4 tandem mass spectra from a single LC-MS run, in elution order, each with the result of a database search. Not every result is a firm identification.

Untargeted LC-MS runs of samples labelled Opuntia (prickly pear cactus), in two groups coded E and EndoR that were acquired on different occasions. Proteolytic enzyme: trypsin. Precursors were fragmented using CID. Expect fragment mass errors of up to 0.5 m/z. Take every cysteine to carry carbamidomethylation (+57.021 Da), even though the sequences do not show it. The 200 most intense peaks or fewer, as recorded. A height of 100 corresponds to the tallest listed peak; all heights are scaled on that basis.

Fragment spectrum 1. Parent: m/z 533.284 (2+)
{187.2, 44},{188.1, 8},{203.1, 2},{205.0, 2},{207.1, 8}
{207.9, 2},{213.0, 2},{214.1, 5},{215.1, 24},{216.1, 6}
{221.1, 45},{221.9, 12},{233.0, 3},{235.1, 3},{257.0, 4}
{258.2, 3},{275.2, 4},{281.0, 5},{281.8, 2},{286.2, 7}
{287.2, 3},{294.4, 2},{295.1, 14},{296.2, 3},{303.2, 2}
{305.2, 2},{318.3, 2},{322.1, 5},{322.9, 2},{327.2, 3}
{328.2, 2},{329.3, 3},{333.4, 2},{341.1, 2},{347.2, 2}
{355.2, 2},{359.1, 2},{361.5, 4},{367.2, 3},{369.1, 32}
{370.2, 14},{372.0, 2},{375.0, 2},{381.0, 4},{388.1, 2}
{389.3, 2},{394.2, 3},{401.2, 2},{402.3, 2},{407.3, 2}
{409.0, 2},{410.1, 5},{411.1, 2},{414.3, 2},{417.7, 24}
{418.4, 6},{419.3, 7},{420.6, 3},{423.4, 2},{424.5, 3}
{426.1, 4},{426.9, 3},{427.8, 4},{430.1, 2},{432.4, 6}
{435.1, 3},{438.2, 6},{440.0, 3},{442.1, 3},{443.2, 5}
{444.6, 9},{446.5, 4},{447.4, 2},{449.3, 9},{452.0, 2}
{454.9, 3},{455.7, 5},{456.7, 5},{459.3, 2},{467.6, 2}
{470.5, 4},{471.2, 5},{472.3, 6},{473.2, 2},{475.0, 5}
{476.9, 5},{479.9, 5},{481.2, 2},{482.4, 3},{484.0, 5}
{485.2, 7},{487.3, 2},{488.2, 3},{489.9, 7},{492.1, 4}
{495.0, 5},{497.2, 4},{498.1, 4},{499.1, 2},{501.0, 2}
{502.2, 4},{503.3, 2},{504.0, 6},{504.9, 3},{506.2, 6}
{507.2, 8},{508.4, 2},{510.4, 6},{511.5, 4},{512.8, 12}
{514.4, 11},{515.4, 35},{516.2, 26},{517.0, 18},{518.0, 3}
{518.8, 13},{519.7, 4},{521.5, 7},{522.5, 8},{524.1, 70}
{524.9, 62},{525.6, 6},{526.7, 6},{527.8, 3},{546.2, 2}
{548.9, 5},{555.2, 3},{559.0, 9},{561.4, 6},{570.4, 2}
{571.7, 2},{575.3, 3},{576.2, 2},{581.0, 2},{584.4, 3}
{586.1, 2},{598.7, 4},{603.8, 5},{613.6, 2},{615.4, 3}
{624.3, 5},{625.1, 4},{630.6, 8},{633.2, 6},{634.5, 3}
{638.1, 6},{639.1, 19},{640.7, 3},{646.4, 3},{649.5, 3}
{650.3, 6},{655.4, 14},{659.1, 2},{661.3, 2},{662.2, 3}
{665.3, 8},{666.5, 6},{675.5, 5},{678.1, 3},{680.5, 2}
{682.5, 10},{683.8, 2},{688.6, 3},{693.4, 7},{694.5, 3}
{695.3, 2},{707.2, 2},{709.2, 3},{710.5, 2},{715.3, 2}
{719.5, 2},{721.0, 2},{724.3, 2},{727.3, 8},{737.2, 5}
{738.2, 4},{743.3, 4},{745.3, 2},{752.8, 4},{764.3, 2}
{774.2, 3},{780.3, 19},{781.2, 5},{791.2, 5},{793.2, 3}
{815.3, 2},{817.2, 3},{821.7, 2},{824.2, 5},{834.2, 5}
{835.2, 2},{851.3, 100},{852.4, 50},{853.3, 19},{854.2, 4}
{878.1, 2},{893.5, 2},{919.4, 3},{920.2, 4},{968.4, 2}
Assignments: nothing assigned
Possible sequences: unidentified

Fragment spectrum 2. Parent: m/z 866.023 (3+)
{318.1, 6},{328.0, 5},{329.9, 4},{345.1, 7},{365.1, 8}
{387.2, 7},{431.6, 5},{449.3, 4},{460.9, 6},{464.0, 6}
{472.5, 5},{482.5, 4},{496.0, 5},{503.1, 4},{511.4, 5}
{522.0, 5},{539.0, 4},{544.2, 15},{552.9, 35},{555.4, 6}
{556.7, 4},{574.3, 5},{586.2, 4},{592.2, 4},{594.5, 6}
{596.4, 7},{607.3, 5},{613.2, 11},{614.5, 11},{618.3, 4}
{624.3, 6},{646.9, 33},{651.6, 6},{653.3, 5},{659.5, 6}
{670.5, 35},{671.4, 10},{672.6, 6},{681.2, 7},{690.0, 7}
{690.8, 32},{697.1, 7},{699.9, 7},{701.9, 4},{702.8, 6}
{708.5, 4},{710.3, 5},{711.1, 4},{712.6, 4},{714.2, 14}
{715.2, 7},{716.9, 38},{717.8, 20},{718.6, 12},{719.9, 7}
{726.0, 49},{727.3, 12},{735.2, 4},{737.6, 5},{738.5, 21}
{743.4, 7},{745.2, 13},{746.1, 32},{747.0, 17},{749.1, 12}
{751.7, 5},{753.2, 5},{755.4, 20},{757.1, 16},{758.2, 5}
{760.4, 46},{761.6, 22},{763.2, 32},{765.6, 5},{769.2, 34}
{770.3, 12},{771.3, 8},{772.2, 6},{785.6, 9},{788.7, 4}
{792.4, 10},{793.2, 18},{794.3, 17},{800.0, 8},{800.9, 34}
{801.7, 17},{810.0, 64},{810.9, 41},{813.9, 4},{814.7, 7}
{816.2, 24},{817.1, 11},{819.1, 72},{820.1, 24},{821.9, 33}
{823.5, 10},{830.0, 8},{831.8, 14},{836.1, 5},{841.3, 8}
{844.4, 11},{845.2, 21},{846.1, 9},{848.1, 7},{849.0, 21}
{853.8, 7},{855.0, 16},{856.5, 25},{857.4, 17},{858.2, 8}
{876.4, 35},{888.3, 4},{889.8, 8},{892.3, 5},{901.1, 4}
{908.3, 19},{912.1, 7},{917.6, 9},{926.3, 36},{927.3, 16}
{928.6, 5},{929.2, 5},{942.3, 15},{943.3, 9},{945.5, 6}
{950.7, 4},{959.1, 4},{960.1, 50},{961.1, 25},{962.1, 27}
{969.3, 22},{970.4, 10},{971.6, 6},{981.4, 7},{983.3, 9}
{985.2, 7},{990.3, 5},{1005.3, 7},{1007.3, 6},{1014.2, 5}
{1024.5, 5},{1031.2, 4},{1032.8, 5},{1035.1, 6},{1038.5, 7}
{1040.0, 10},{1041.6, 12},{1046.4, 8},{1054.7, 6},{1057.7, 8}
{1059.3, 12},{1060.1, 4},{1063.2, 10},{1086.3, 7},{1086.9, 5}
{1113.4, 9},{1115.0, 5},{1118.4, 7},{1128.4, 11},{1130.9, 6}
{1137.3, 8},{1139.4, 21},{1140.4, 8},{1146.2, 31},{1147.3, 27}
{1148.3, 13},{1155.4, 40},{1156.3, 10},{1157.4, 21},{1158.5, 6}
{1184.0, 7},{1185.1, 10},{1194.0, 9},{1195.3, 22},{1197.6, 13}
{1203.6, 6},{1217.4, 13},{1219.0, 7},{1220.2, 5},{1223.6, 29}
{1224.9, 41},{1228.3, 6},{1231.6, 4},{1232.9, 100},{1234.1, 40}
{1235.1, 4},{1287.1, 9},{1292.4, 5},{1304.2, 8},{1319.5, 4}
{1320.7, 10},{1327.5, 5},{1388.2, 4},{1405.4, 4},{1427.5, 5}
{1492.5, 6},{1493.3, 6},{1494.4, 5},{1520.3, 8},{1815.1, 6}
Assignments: nothing assigned
Possible sequences: none found

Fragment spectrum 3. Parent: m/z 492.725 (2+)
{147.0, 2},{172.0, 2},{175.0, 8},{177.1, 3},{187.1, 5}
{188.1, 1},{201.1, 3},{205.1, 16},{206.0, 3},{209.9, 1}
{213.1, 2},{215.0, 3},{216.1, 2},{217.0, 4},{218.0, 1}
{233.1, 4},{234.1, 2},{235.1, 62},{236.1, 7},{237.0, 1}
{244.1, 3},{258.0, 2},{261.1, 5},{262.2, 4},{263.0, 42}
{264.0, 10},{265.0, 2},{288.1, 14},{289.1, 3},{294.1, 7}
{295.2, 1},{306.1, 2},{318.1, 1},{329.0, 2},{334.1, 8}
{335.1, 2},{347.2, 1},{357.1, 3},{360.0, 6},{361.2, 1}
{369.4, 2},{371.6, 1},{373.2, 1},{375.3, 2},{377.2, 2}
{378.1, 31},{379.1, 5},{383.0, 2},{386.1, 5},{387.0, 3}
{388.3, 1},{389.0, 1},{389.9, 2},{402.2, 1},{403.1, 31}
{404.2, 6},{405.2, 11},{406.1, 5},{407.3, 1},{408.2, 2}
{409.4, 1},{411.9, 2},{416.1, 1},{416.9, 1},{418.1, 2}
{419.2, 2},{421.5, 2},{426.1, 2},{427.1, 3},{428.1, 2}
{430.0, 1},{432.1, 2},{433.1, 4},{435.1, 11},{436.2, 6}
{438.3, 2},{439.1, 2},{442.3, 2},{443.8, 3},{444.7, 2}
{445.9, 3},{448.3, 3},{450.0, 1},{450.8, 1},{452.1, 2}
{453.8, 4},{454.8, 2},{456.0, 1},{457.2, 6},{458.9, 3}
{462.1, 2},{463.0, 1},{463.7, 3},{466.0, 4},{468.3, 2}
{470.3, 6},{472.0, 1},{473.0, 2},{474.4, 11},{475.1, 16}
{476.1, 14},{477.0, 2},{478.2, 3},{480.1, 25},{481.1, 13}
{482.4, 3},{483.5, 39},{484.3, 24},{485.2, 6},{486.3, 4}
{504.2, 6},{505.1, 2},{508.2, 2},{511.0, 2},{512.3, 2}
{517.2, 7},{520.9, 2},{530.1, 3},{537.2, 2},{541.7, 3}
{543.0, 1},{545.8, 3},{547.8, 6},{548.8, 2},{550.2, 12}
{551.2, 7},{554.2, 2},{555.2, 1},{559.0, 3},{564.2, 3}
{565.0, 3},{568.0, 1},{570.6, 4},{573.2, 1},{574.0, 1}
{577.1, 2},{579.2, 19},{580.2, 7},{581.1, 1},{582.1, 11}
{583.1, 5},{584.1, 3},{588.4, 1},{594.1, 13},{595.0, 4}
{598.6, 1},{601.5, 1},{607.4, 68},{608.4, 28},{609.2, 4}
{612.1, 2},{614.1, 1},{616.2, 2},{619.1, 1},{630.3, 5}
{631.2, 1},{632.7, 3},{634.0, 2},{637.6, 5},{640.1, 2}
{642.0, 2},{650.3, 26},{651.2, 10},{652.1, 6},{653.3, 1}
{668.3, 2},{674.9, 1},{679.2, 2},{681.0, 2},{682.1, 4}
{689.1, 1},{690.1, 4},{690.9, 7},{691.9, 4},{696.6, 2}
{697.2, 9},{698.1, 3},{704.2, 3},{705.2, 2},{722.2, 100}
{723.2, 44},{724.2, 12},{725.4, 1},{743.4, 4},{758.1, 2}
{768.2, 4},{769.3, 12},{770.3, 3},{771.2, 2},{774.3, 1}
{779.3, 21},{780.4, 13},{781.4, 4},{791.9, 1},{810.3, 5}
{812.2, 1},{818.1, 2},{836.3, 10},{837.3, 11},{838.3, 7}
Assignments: y1 = 175.0, a2 = 235.1, b2 = 263.0, y2 = 288.1, b3-H2O = 360.0, b3 = 378.1, b3 M+1 = 379.1, y3-NH3 = 386.1, y3 = 403.1, y3 M+1 = 404.2, b4 = 435.1, prec-H2O++ = 483.5, y4 = 550.2, b5-H2O = 564.2, b5 = 582.1, b5 M+1 = 583.1, y5 = 607.4, y5 M+1 = 608.4, b6-H2O = 679.2, b6 = 697.2, b6 M+1 = 698.1, y6 = 722.2, y6 M+1 = 723.2, b7 = 810.3
Possible sequences:
* DFDGFDLR (90%)
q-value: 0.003

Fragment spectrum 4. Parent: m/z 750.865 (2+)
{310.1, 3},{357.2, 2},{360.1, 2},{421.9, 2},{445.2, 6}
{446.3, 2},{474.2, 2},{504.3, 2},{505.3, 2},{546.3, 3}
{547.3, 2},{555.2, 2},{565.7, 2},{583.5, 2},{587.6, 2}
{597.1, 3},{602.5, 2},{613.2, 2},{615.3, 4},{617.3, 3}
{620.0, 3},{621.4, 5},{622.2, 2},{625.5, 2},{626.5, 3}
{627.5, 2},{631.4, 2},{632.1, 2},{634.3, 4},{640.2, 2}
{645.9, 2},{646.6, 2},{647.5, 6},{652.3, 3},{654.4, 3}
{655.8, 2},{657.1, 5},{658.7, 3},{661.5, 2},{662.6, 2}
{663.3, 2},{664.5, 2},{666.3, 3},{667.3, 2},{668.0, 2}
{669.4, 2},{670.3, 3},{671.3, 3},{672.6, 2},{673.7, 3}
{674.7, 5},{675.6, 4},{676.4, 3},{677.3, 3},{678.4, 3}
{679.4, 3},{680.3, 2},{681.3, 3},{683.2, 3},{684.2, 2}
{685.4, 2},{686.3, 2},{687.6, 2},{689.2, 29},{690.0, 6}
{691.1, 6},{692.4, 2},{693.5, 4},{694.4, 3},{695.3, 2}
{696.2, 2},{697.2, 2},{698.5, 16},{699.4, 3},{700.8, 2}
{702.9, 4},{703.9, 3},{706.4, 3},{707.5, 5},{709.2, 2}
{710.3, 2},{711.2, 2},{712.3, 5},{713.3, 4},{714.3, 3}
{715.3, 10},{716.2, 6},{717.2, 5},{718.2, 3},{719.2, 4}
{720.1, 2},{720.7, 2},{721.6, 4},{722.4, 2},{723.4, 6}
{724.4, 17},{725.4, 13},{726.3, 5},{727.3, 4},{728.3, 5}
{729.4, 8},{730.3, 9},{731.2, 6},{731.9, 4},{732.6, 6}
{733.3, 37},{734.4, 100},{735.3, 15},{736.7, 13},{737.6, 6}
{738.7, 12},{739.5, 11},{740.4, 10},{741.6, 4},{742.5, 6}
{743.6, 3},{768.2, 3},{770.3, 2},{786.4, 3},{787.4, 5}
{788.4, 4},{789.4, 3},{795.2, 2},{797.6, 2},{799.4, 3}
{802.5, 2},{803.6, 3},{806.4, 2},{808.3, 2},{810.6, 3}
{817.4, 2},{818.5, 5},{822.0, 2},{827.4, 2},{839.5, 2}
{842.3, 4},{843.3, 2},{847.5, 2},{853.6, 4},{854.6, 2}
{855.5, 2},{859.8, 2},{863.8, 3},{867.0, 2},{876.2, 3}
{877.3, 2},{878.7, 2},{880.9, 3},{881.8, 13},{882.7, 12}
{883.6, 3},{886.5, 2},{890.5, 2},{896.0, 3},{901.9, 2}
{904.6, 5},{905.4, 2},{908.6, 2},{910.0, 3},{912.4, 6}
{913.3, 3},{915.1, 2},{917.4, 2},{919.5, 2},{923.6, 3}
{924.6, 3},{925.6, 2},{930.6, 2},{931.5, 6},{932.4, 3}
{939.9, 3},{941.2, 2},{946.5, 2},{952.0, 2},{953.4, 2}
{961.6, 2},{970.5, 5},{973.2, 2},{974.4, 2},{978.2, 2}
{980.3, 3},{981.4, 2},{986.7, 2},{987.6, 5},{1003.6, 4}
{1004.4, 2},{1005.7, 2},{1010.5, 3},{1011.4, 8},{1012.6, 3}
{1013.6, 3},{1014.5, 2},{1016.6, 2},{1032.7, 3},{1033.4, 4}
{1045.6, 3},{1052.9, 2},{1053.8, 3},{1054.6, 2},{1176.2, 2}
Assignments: nothing assigned
Possible sequences: unassigned